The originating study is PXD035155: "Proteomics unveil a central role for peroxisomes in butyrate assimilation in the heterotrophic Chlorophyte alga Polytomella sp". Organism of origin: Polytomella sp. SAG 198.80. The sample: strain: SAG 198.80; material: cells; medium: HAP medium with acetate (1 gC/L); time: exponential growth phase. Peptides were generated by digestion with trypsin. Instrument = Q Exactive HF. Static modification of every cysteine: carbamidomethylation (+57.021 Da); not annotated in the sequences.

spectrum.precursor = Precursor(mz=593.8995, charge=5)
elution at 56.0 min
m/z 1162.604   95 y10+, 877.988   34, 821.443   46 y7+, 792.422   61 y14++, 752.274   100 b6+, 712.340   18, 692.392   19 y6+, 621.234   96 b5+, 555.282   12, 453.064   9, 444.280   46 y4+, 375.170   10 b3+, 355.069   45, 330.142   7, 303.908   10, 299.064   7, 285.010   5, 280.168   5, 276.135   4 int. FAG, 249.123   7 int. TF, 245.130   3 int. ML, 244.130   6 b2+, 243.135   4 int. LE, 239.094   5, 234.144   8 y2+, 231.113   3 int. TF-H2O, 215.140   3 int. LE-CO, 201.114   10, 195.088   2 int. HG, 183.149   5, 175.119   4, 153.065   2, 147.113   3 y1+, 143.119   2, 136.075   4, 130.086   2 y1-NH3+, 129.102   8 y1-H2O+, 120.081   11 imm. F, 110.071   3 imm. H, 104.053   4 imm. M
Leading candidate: KDMMDMLEFAGLHGVKPMIETFPLSK - 0.90
Chemical formula: C133H213N31O37S4
Theoretical neutral mass: 2964.4622 Da
Error: -0.3 ppm
Explained intensity: 75%
Bond coverage: 11 of 25
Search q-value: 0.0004
Residues the ladder does not order: K1-D2, M4-D5, L7-L12, H13-K16, P17-I19, T21-F22, P23-L24